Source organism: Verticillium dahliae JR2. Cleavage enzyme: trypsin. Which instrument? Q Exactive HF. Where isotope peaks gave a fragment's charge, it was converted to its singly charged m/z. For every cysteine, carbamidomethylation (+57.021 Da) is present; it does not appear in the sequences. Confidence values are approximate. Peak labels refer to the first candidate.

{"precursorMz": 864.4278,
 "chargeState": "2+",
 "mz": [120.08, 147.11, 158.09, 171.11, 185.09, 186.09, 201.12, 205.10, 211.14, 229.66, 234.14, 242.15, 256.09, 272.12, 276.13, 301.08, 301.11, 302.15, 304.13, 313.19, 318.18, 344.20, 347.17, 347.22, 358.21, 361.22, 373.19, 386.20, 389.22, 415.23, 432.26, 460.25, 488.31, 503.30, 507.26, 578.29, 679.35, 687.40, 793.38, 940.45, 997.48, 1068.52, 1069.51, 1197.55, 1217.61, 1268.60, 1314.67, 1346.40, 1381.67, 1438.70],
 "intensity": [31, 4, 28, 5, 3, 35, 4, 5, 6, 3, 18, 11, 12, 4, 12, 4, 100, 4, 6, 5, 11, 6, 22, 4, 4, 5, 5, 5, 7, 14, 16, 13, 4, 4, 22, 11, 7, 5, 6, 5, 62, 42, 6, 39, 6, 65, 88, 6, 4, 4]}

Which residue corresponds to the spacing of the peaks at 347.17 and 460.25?
Subtraction gives 113.08, which matches the residue mass of leucine or isoleucine (L/I) (113.08).

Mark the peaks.
120.08 imm. F | 147.11 y1 | 171.11 GL internal | 201.12 IS internal | 205.10 FG internal | 234.14 y2 | 242.15 GLA internal | 276.13 AFG internal | 318.18 FGL internal | 347.17 b4 | 432.26 a5 | 460.25 b5 | 507.26 y4 | 578.29 y5 | 679.35 y6 | 793.38 y7 | 940.45 y8 | 997.48 y9 | 1068.52 y10 | 1197.55 y11 | 1268.60 y12 | 1381.67 y13 | 1438.70 y14

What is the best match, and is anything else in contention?
AAFGLAEAGFNTACISK
Match confidence: confident, 99%